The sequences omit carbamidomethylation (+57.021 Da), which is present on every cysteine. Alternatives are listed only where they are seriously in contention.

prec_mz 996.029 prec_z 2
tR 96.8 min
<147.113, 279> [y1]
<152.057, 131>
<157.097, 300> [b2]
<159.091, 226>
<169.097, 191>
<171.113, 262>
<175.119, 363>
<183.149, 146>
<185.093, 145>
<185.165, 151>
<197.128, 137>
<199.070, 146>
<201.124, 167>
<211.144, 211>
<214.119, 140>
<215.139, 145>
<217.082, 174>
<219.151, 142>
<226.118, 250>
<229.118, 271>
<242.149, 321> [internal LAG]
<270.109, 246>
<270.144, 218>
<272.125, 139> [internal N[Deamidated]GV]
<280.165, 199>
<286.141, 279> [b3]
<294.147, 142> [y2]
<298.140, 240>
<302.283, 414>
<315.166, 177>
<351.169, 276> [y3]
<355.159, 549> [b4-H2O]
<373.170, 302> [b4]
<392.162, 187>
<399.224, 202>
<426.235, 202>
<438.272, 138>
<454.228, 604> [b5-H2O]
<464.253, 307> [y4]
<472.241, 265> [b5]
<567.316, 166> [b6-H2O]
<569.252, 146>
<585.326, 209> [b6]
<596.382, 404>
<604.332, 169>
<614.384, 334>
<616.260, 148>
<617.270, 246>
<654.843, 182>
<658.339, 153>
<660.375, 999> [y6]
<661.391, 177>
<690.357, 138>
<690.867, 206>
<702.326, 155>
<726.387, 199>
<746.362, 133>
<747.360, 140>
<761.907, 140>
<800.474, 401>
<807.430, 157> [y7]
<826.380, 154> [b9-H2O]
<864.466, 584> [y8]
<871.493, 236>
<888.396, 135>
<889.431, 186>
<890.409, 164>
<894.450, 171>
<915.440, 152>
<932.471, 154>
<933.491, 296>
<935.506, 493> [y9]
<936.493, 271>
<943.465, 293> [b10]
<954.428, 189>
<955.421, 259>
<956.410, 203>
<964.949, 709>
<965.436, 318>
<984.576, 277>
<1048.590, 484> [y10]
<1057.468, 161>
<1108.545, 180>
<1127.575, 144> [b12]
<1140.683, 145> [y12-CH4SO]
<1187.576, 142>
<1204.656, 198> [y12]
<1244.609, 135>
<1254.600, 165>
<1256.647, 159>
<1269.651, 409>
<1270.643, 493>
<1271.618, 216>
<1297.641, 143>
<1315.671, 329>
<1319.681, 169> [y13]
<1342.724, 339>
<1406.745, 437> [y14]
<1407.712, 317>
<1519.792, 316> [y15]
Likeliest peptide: GVESVLSN[Deamidated]GVLAGFPVLGM[Oxidation]K
Probability correct: 99%
Explained intensity: 35% | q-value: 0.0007

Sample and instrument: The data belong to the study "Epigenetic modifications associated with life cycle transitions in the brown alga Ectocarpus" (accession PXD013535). The specimen is from Ectocarpus siliculosus. Sample details: strain: Ec32; material: histones from isolated nuclei; extract: acid-extracted histones, SDS-PAGE gel band, protease digest. Digestion protease: trypsin. Instrument: Q Exactive HF-X; fragmentation: HCD.